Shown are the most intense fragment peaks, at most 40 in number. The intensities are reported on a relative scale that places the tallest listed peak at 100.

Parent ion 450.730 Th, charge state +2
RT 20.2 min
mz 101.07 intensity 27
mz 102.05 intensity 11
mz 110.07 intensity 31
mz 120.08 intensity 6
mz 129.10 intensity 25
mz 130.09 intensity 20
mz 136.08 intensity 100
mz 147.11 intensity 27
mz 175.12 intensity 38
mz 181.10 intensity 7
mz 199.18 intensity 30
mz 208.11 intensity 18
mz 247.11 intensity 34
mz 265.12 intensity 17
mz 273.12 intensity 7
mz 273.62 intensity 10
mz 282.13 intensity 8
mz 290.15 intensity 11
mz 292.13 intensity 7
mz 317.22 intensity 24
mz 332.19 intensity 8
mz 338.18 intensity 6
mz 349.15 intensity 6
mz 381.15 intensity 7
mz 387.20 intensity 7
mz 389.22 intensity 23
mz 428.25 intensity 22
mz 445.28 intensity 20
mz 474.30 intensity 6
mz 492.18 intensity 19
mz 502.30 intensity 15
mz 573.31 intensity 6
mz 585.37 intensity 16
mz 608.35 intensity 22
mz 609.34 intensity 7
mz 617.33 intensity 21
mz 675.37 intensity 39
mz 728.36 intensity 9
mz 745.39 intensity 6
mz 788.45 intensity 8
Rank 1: EYYQGLK
Certainty: confident
Modified residues: none; Share of listed intensity explained: 44%; Backbone bonds with an ion: 4 of 6; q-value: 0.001; Observed mass: 899.445 Da
Identified fragments: [(147.11, "y1"), (317.22, "y3"), (445.28, "y4"), (608.35, "y5"), (129.10, "y1-H2O"), (130.09, "y1-NH3"), (428.25, "y4-NH3"), (102.05, "a1"), (265.12, "a2"), (349.15, "internal-YQG"), (101.07, "Imm-Q"), (136.08, "Imm-Y")]

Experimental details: The biological source of the sample is Saccharomyces cerevisiae. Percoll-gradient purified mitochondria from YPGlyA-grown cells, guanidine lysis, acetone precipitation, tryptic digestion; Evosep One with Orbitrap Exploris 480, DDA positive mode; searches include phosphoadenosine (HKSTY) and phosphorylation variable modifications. Recorded for this sample: material: mitochondria; genotype: fmp40 deletion; method: Orbitrap Exploris 480, DDA positive mode. Proteolysis: trypsin. Fragmentation | HCD.